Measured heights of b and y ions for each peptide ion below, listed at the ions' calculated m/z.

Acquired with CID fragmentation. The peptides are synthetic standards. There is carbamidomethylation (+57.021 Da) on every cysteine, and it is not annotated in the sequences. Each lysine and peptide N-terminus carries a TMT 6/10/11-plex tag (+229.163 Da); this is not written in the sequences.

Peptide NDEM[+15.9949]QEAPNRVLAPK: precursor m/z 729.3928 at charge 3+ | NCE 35
459.240   14 [b2], 473.328   14 [y2], 544.366   5 [y3], 562.361   10 [y8++], 588.283   5 [b3], 597.880   100 [y9++], 657.450   5 [y4], 756.518   5 [y5], 799.948   10 [y12++], 864.469   10 [y13++],
992.419   14 [b6], 1063.456   5 [b7]

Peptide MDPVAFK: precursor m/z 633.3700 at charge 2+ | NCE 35
361.211   6 [b1], 376.276   6 [y1], 476.238   88 [b2], 523.344   8 [y2], 594.381   9 [y3], 672.359   4 [b4], 693.450   1 [y4], 743.396   4 [b5], 790.502   100 [y5], 890.464   3 [b6],
905.529   8 [y6]

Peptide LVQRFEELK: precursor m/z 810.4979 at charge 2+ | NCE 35
343.254   18 [b1], 376.276   51 [y1], 442.323   17 [b2], 489.360   95 [y2], 501.800   3 [b6++], 525.811   3 [y6++], 566.322   20 [b7++], 570.381   12 [b3], 589.840   5 [y7++], 618.402   65 [y3],
622.864   14 [b8++], 639.374   8 [y8++], 726.482   23 [b4], 747.445   14 [y4], 873.551   8 [b5], 894.513   37 [y5], 1002.593   72 [b6], 1050.615   12 [y6], 1131.636   100 [b7], 1178.673   8 [y7],
1244.720   46 [b8], 1277.741   18 [y8]

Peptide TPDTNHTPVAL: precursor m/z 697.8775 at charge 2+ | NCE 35
331.218   5 [b1], 399.260   43 [y4], 448.227   9 [b6++], 498.751   58 [b7++], 500.308   10 [y5], 543.298   24 [b3], 547.277   2 [b8++], 596.812   72 [b9++], 632.330   100 [b10++], 637.367   3 [y6],
644.345   2 [b4], 758.388   10 [b5], 852.457   9 [y8], 895.447   19 [b6], 996.495   90 [b7], 1064.537   5 [y10]

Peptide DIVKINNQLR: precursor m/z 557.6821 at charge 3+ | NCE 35
175.119   7 [y1], 288.203   3 [y2], 345.197   15 [b1], 416.262   2 [y3], 458.281   42 [b2], 514.349   24 [b5++], 530.305   4 [y4], 571.371   20 [b6++], 607.383   10 [y8++], 628.392   20 [b7++],
644.347   6 [y5], 663.925   43 [y9++], 692.422   62 [b8++], 748.964   47 [b9++], 757.432   100 [y6]

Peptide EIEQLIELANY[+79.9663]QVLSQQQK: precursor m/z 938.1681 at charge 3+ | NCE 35
359.213   3 [b1], 376.276   34 [y1], 424.245   3 [y5++], 472.297   7 [b2], 480.787   4 [y6++], 504.334   25 [y2], 530.322   3 [y7++], 594.351   6 [y8++], 601.339   5 [b3], 632.393   39 [y3],
715.866   9 [y9++], 729.398   6 [b4], 760.451   29 [y4], 772.887   7 [y10++], 808.406   13 [y11++], 842.482   23 [b5], 847.484   100 [y5], 864.948   18 [y12++], 929.469   21 [y13++], 955.566   35 [b6],
960.568   34 [y6], 986.011   5 [y14++], 1042.553   6 [y15++], 1059.636   10 [y7], 1084.609   32 [b7], 1106.582   4 [y16++], 1187.695   9 [y8], 1197.693   40 [b8], 1227.646   1 [y18++], 1268.730   39 [b9],
1382.773   5 [b10], 1430.724   2 [y9], 1544.767   2 [y10], 1615.804   1 [y11], 1625.802   7 [b11], 1753.861   2 [b12], 1852.930   3 [b13], 1966.014   3 [b14]

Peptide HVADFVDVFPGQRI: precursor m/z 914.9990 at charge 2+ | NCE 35
367.229   21 [b1], 466.298   20 [b2], 507.266   4 [b7++], 537.335   11 [b3], 556.801   5 [b8++], 570.336   25 [y5], 652.362   73 [b4], 717.404   16 [y6], 771.401   3 [b12++], 799.430   15 [b5],
816.473   100 [y7], 849.452   10 [b13++], 898.498   9 [b6], 931.500   12 [y8], 1013.525   90 [b7], 1030.568   10 [y9], 1112.594   20 [b8], 1177.636   68 [y10], 1259.662   26 [b9], 1292.663   14 [y11],
1363.700   31 [y12], 1462.769   22 [y13]